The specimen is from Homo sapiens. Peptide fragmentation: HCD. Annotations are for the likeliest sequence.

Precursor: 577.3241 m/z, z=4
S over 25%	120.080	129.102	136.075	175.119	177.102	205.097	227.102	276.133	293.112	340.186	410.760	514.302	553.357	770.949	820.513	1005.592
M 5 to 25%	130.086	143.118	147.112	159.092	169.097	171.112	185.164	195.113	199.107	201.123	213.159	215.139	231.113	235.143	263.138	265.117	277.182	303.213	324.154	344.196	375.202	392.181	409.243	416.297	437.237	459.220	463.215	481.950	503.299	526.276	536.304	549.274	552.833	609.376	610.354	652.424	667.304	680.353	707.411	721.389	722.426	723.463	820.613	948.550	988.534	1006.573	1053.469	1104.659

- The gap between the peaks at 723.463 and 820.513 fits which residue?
  The gap equals 97.050 and corresponds to proline (P), which has a residue mass of 97.053.

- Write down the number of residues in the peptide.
  21 amino acid residues.

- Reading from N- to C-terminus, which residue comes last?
  Arginine (R).

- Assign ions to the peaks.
  y1 +R (175.119) | y2 +K (303.213) | y3 +L (416.297) | y4 +H (553.357) | y4++ (277.182) | y5 +V (652.424) | y6 +A (723.463) | y7 +P (820.513) | y7++ (410.760) | y9 +GQ (1005.592) | y9++ (503.299) | y10 +V (1104.659) | y10++ (552.833) | y11++ +L (609.376) | y13++ +PE (722.426) | y13+++ (481.950) | y14++ +P (770.949) | y14+++ (514.302) | b2 +GF (205.097) | b3 +A (276.133) | b4 +V (375.202) | b6 +YE (667.304) | a2 (177.102) | internal-AV-CO (143.118) | internal-PA (169.097) | internal-AV (171.112) | internal-LV-CO (185.164) | internal-PP (195.113) | internal-PE-CO (199.107) | internal-LV (213.159) | internal-PE (227.102) | internal-VY-CO (235.143) | internal-VY (263.138) | internal-YE-CO (265.117) | internal-YE (293.112) | internal-PPE (324.154) | internal-PEL (340.186) | internal-VYE (392.181) | internal-PPEL (437.237) | internal-AVYE (463.215) | internal-PPELV (536.304) | Imm-F (120.080) | Imm-Y (136.075)

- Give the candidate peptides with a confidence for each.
  GFAVYEVPPELVGQPAVHLKR (near certain, 99%)

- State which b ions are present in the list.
  b2, b3, b4 and b6.

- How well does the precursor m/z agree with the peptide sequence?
  Calc. m/z 577.3218, error +3.9 ppm.

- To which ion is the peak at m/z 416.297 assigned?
  What appears at m/z 416.297 is y3, namely the last 3 residues (LKR), charge 1+.